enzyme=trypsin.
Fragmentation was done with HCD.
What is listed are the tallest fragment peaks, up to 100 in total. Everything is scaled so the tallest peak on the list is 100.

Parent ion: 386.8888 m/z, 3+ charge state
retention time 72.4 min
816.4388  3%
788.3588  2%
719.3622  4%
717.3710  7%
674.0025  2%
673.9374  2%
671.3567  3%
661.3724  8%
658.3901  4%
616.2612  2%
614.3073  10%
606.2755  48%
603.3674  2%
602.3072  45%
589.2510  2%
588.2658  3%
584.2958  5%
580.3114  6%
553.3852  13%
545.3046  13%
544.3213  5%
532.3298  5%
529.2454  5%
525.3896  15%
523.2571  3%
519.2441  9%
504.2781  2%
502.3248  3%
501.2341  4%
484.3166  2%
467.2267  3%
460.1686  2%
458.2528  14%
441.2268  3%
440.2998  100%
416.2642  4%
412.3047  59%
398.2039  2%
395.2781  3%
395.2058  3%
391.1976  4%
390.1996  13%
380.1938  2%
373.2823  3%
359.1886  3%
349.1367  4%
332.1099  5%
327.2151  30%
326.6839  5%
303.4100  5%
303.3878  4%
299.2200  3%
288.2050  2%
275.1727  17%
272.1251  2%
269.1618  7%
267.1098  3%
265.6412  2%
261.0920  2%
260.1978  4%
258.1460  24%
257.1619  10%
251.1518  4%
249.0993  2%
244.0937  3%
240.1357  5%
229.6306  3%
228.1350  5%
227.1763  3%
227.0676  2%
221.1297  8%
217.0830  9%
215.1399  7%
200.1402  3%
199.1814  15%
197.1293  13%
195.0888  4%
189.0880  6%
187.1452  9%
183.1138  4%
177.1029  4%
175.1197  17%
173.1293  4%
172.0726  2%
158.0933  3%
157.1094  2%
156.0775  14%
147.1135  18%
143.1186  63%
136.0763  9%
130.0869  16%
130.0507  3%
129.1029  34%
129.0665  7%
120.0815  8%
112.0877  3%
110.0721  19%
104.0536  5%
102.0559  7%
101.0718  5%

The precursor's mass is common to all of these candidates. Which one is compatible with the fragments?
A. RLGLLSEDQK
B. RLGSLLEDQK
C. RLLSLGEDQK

(A)
Compare the matched b and y ions: 9 for A, 5 for B and 4 for C.

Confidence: 0.99
What each peak is: imm. Q (101.07), imm. E (102.06), imm. R-17 (112.09), y1-18 (129.10), y1-17 (130.09), y1 (147.11), y2-18 (257.16), y2-17 (258.15), y2 (275.17), a3 (299.22), b3 (327.22), int. SED (332.11), y3 (390.20), a4 (412.30), b4 (440.30), int. SEDQ (460.17), y4-18 (501.23), y4 (519.24), a5 (525.39), b5 (553.39), y5-18 (588.27), y5-17 (589.25), y5 (606.28), y6 (719.36)